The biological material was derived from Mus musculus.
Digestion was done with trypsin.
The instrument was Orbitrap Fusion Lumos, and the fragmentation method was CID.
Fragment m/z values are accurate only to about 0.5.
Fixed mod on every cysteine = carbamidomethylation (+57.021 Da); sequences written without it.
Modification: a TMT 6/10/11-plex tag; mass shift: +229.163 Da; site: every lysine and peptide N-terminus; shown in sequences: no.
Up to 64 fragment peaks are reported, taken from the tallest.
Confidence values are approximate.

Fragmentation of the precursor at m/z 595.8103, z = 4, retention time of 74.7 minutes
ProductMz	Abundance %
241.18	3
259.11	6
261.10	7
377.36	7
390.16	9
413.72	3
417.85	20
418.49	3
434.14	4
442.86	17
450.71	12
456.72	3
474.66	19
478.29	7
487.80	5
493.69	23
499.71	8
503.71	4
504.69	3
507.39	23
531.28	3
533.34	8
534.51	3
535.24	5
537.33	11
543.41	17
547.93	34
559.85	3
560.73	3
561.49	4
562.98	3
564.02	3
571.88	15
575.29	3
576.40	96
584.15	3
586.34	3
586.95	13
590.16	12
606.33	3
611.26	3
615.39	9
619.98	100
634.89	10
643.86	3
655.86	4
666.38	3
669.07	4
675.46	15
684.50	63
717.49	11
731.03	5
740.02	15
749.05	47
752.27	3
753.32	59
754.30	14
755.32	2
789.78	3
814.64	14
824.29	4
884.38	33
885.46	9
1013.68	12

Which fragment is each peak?
417.85 (y5++) | 547.93 (y7++) | 576.40 (y8++) | 619.98 (y9++) | 684.50 (y10++) | 749.05 (y11++) | 814.64 (y12++) | 543.41 (y12+++) | 434.14 (b2) | 533.34 (b3) | 590.16 (b4) | 753.32 (b5) | 884.38 (b6) | 442.86 (b6++) | 1013.68 (b7) | 507.39 (b7++) | 571.88 (b8++) | 615.39 (b9++) | 717.49 (b11++) | 675.46 (y10-H2O++) | 740.02 (y11-H2O++) | 634.89 (b10-H2O++) | 259.11 (a1) | 534.51 (b3 isotope) | 754.30 (b5 isotope) | 885.46 (b6 isotope)

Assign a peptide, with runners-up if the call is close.
GFVGYMEESGFLPHSHK (99%)

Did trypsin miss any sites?
It has none.

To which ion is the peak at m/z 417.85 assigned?
The m/z 417.85 peak is y5++, meaning the last 5 residues (PHSHK), charge 2+.

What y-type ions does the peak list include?
y5, y7, y8, y9, y10, y11 and y12.